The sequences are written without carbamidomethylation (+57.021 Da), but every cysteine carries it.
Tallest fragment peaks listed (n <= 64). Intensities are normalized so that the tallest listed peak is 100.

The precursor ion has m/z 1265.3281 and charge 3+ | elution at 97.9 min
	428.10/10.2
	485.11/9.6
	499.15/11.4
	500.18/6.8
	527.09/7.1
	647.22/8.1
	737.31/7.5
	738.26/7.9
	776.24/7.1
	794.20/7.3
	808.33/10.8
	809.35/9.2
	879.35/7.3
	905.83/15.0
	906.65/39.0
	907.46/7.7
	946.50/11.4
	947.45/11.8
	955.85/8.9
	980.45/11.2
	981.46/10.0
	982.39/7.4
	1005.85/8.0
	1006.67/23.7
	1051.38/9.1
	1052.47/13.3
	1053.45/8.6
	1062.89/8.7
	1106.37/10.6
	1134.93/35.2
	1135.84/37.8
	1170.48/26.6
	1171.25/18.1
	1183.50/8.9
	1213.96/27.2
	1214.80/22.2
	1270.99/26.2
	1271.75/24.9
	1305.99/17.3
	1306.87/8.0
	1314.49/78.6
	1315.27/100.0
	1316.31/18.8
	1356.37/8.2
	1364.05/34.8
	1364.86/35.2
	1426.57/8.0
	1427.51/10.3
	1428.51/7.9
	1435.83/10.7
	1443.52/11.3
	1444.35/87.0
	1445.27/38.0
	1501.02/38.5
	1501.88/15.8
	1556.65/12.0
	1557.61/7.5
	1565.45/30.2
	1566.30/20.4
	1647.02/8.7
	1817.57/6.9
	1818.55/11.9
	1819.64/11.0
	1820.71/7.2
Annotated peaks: 1444.35 [y28(2+)]; 1314.49 [y26(2+)]; 1501.02 [y29(2+)]; 1134.93 [y22(2+)]; 1364.05 [y27(2+)]; 1565.45 [y30(2+)]; 1213.96 [y24(2+)]; 1170.48 [y23(2+)]; 946.50 [y9]; 1106.37 [y21(2+)]; 1427.51 [a13]; 955.85 [y18(2+)]; 1647.02 [y31(2+)]; 1062.89 [y20(2+)]; 647.22 [b6-H2O]; 794.20 [b7]; 879.35 [a8]; 776.24 [b7-H2O]
Assignment: EDVGTYELCVSN(+0.98)SAGSITVPITIIVLDRPGPPGPIR [fair]
Observed mass: 3792.962 Da

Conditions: Species of origin: Homo sapiens. Recorded for this sample: material: skeletal muscle biopsy; clinical group: healthy (no neuromuscular disorder); extract: whole tissue protein lysate, tryptic digest. The proteins underwent trypsin digestion. Acquisition: HCD on Orbitrap Fusion Lumos. The fragment scans are low resolution (about ±0.5 m/z).